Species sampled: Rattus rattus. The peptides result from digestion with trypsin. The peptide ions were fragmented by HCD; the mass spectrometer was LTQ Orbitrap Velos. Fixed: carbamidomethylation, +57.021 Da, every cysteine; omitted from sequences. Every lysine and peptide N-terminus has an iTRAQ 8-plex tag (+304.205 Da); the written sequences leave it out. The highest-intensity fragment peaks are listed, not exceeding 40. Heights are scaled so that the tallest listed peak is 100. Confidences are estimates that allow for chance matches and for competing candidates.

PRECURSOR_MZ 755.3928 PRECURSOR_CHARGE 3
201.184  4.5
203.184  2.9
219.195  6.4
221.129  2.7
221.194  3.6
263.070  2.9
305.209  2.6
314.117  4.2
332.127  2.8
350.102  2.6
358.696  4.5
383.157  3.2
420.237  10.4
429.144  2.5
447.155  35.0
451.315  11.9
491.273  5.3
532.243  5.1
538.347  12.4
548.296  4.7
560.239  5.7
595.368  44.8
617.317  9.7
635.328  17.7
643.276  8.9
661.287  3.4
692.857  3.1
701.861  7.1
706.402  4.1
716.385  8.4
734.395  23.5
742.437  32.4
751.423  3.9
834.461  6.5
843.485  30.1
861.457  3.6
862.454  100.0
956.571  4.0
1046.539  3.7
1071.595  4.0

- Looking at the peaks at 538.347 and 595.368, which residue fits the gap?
  Observed 57.021, residue mass 57.021, matched to glycine (G).

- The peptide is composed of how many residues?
  Length: 16 residues.

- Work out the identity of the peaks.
  263.070 is internal-M(+15.99)D, 305.209 is intact tag, 314.117 is internal-PSM(+15.99)-H2O, 332.127 is internal-PSM(+15.99), 350.102 is internal-SM(+15.99)D, 420.237 is b1, 447.155 is internal-PSM(+15.99)D, 451.315 is y1, 491.273 is b2, 538.347 is y2, 548.296 is b3, 560.239 is internal-PSM(+15.99)DL, 595.368 is y3, 617.317 is b4-H2O, 635.328 is b4, 661.287 is internal-PSM(+15.99)DLT, 692.857 is y10-H2O++, 701.861 is y10++, 706.402 is a5, 716.385 is b5-H2O, 734.395 is b5, 742.437 is y4, 834.461 is a6, 843.485 is y5, 862.454 is b6, 956.571 is y6, 1046.539 is b8, 1071.595 is y7

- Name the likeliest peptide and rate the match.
  DAGSVQPSM(+15.99)DLTFGSK
Estimated probability: 0.99

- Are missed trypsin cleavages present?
  Missed cleavages: none.

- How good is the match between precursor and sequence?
  The calculated value is m/z 755.3945, and the resulting error is -2.2 ppm.